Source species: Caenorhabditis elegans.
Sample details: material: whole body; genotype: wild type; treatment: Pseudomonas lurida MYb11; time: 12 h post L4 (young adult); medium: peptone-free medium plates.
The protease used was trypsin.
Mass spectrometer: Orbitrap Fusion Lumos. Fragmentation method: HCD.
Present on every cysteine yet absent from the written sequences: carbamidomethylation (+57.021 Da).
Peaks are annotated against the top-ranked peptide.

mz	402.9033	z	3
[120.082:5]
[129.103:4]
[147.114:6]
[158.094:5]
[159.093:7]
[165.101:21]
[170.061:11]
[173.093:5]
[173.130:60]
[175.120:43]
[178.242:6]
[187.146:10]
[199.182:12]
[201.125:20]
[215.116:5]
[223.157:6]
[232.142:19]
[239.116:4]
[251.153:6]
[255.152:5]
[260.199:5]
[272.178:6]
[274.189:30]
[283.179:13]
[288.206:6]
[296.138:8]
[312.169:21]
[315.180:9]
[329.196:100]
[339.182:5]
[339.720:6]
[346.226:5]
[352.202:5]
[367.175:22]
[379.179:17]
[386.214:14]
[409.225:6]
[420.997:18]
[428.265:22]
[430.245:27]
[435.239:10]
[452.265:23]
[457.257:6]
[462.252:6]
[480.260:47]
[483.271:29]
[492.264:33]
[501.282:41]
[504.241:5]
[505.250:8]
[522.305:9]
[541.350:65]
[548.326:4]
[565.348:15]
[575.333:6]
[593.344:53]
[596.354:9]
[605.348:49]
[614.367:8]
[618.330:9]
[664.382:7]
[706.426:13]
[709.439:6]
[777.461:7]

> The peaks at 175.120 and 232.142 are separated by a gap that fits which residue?
The step is 57.022; glycine (G) has residue mass 57.021 and matches it.

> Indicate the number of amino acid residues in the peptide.
12 residues.

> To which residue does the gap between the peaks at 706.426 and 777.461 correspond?
The residue mass of alanine (A) is 71.037, which matches the gap of 71.035.

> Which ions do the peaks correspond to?
158.094 → y1-NH3
165.101 → y3++
173.093 → int AT
175.120 → y1
215.116 → y2-NH3
223.157 → int HI-CO
232.142 → y2
239.116 → int TH
251.153 → int HI
296.138 → int GTH
312.169 → y3-NH3
329.196 → y3
339.182 → a4
352.202 → int THI
367.175 → b4
409.225 → int GTHI
430.245 → y4
452.265 → a5
462.252 → b5-H2O
480.260 → b5
483.271 → y5-H2O
501.282 → y5
565.348 → a6
575.333 → b6-H2O
593.344 → b6
596.354 → y6-H2O
614.367 → y6
706.426 → b7
709.439 → y7-H2O
777.461 → b8

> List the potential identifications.
AGTHILIATPGR
ID confidence: 99%